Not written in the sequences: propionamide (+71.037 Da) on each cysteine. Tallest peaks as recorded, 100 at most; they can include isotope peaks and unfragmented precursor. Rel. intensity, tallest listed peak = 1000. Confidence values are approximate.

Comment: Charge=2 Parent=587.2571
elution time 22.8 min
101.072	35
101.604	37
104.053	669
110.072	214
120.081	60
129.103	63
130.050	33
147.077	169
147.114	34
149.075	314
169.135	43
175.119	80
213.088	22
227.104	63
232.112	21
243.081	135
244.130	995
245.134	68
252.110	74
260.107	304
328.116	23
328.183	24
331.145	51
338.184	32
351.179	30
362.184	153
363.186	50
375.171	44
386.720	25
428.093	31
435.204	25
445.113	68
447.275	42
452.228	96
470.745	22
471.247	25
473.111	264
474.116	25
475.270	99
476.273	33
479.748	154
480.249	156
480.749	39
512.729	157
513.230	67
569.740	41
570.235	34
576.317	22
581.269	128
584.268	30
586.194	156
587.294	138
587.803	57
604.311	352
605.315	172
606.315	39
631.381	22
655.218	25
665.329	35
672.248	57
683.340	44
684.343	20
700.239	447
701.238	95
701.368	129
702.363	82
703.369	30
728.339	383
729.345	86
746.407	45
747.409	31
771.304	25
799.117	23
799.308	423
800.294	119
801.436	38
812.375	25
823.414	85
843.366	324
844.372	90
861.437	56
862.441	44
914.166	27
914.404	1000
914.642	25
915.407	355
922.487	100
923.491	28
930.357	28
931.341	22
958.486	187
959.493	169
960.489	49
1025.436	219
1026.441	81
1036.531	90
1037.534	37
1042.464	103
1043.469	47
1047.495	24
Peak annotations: 175.119 -> y1; 338.184 -> y2; 452.228 -> y3; 581.269 -> y4; 728.339 -> y5; 843.366 -> y6; 914.404 -> y7; 1042.464 -> y8; 260.107 -> b2; 331.145 -> b3; 435.204 -> y3-NH3; 1025.436 -> y8-NH3; 512.729 -> y8-H2O++; 243.081 -> b2-NH3; 232.112 -> a2; 101.072 -> imm Q; 104.053 -> imm M; 120.081 -> imm F; 513.230 -> y8-H2O++ 13C; 729.345 -> y5 13C; 844.372 -> y6 13C; 915.407 -> y7 13C; 1026.441 -> y8-NH3 13C; 1043.469 -> y8 13C
Peptide: MQADFENYR
Estimated confidence: 0.99
Runners-up: n/a
Molecular formula: C50H72N14O17S; Monoisotopic mass: 1172.4921 Da; Mass error: +6.5 ppm; Share of listed intensity explained: 39%; Bond coverage: 8 of 8; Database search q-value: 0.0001; Neutral mass: 1172.500 Da

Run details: The sample under study is from Desulfofundulus sp. TPOSR. Sample conditions: strain: TPOSR (DSM 110707); genome: GCF_011393055.1; material: cells; treatment: lactate (20 mM) as electron donor; time: mid-exponential phase. Proteins were digested with trypsin. Precursors were fragmented using HCD; instrument: Orbitrap Exploris 480.